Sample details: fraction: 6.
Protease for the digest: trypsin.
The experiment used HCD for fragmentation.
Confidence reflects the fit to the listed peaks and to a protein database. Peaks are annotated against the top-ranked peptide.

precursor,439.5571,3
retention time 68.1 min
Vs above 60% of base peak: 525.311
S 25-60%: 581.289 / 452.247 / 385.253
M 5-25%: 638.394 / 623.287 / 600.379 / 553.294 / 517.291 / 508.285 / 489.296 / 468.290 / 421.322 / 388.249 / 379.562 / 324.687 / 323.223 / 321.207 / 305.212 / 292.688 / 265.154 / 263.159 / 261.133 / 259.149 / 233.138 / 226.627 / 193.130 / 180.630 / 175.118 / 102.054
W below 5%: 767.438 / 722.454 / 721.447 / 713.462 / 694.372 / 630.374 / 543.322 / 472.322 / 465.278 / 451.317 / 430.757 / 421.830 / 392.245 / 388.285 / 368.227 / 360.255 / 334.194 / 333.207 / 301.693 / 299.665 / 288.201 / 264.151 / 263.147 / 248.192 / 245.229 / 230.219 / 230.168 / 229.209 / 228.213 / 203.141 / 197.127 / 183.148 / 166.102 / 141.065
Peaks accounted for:
* 525.311 = y5-H3PO4+
* 581.289 = b2+
* 452.247 = b1+
* 385.253 = y3+
* 305.212 = whole tag
* 517.291 = b2-CH4SO+
* 175.118 = y1+
* 263.159 = y5-H3PO4++
* 553.294 = a2+
* 102.054 = immonium E
* 468.290 = y4-H3PO4+
* 623.287 = y5+
* 638.394 = y6-H3PO4+
* 193.130 = y3++
* 368.227 = y3-NH3+
* 288.201 = y2+
* 694.372 = b3+
* 767.438 = y7-H3PO4+
* 630.374 = b3-CH4SO+
Proposed sequence: [TMTpro]-M[Oxidation]ELGT[Phospho]PLR (confidence 99%)
Modified residues: a TMTpro tag on the N-terminus, oxidation on M1 and phosphorylation on T5
Molecular formula: C47[13C]7H95N12[15N]2O19PS
Monoisotopic mass: 1315.6532 Da
Precursor error: -2.8 ppm
Explained intensity: 59%
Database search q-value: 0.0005
Residues whose order the peaks leave open: G4-T5